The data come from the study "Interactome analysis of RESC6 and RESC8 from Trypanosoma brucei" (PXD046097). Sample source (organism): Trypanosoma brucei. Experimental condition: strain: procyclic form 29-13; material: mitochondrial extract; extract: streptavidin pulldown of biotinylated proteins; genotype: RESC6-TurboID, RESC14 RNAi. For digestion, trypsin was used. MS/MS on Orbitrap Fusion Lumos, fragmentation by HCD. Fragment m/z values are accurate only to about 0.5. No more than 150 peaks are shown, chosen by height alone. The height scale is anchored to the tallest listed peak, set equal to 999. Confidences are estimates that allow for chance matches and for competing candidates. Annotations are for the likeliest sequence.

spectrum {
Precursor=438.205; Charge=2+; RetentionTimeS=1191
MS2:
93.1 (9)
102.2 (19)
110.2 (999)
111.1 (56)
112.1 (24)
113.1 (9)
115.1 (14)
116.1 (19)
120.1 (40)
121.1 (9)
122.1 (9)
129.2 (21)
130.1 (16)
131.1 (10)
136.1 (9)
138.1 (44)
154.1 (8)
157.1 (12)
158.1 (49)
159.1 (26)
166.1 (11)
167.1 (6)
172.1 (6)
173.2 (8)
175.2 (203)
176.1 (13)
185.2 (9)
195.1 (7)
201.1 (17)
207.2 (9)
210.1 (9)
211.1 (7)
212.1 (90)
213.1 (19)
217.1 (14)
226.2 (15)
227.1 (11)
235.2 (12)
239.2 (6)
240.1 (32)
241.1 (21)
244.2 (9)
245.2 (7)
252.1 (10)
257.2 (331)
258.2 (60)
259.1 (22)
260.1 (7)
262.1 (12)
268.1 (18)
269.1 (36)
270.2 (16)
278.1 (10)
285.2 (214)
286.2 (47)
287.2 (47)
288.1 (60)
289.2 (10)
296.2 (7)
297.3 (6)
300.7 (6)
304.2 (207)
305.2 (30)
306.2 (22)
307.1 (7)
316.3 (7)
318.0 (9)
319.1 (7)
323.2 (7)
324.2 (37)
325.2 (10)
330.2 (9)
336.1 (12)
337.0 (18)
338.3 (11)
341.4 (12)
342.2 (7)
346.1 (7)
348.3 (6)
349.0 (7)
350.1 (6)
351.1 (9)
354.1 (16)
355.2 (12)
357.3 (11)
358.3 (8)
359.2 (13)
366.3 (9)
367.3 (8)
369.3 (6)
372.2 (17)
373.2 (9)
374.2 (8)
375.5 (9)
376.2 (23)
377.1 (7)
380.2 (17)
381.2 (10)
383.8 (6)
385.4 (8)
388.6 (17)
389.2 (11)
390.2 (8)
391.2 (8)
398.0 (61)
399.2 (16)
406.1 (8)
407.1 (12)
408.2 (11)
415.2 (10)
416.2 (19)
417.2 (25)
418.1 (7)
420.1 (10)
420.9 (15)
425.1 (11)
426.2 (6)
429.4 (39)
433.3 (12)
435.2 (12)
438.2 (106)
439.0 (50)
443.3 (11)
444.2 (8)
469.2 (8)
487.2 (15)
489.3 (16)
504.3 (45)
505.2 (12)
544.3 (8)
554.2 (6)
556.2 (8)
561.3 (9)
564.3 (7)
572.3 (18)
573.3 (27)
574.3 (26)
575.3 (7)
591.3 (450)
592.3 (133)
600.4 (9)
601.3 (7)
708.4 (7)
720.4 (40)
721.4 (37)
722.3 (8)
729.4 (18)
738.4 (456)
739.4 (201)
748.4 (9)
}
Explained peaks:
175.2,y1
304.2,y2
504.3,y4
591.3,y5
738.4,y6
285.2,b2
158.1,y1-NH3
573.3,y5-H2O
720.4,y6-H2O
257.2,a2
120.1,Imm-F
505.2,y4 M+1
592.3,y5 M+1
739.4,y6 M+1
Shortlist:
1. HFSAEER [99%]
Modifications: none; Explained intensity: 43%; Bond coverage: 5 of 6; Species: Trypanosoma brucei; Order not fixed by the main ion series: A4-E5